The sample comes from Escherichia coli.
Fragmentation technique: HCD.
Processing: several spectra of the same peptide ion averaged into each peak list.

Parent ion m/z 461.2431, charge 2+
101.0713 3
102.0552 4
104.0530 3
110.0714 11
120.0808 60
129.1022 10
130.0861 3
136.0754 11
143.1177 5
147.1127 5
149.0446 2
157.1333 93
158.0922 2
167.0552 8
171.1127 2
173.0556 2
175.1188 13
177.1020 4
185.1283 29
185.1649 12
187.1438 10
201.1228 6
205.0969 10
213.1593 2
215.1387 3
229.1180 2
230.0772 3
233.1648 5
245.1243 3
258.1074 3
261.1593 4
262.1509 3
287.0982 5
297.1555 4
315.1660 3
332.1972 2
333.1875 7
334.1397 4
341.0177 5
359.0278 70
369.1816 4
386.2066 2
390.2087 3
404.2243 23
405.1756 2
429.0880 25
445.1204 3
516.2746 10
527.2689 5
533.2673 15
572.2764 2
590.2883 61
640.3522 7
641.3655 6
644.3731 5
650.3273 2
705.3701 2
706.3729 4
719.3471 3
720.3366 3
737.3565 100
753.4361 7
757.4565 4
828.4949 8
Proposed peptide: AIFGEAASR
Probability correct: 99%
Could also be: n/a
Share of listed intensity explained: 62%
Stretches of unproven order: A1-I2
Interpreted peaks:
m/z 102.0552: imm(E)
m/z 120.0808: imm(F)
m/z 157.1333: a2
m/z 158.0922: y1-NH3
m/z 175.1188: y1
m/z 177.1020: FG-CO internal
m/z 185.1283: b2
m/z 205.0969: FG internal
m/z 233.1648: IF-CO internal
m/z 245.1243: y2-NH3
m/z 258.1074: GEA internal
m/z 261.1593: IF internal
m/z 262.1509: y2
m/z 332.1972: b3
m/z 333.1875: y3
m/z 334.1397: FGE internal
m/z 369.1816: y7++
m/z 404.2243: y4
m/z 405.1756: FGEA internal
m/z 533.2673: y5
m/z 572.2764: y6-H2O
m/z 590.2883: y6
m/z 719.3471: y7-H2O
m/z 720.3366: y7-NH3
m/z 737.3565: y7